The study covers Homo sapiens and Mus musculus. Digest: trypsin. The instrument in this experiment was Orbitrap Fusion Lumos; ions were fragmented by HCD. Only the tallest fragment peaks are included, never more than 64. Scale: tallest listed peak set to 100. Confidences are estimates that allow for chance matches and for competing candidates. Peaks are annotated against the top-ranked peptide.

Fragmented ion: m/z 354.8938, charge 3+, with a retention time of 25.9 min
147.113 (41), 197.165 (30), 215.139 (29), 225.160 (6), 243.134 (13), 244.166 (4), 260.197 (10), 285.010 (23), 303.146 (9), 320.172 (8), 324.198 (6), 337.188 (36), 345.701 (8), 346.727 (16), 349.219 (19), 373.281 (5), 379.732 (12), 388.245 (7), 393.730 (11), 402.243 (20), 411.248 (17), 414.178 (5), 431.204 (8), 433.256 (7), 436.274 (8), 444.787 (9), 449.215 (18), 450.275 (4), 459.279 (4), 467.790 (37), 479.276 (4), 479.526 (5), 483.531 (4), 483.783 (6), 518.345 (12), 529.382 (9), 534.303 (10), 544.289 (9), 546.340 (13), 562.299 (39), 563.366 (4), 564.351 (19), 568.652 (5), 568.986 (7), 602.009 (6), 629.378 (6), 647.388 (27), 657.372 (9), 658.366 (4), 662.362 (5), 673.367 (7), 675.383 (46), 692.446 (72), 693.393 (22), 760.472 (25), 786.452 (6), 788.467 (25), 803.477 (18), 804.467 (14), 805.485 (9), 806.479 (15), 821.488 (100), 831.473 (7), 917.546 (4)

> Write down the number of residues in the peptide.
8 residues long.

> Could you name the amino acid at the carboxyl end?
Lysine, symbol K.

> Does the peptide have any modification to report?
No modification to report.

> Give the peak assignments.
147.11 -> y1 +K; 260.20 -> y2 +L; 373.28 -> y3 +L; 529.38 -> y4 +R; 692.45 -> y5 +Y; 346.73 -> y5^2; 821.49 -> y6 +E; 411.25 -> y6^2; 467.79 -> y7^2 +I; 345.70 -> b5^2; 803.48 -> b6 +L; 402.24 -> b6^2; 804.47 -> y6-NH3; 917.55 -> y7-NH3; 459.28 -> y7-NH3^2; 225.16 -> b2-NH3; 673.37 -> b5-NH3; 337.19 -> b5-NH3^2; 786.45 -> b6-NH3; 393.73 -> b6-NH3^2; 450.28 -> b7-NH3^2; 349.22 -> prec-NH3^3; 215.14 -> IE-CO internal; 243.13 -> IE internal; 320.17 -> YR internal; 431.20 -> EYR-H2O internal; 433.26 -> YRL internal; 449.22 -> EYR internal; 546.34 -> YRLL internal; 562.30 -> IEYR internal

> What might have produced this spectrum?
KIEYRLLK - 99%

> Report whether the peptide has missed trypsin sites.
The missed-cleavage count is 2, with no cut after K1 and R5.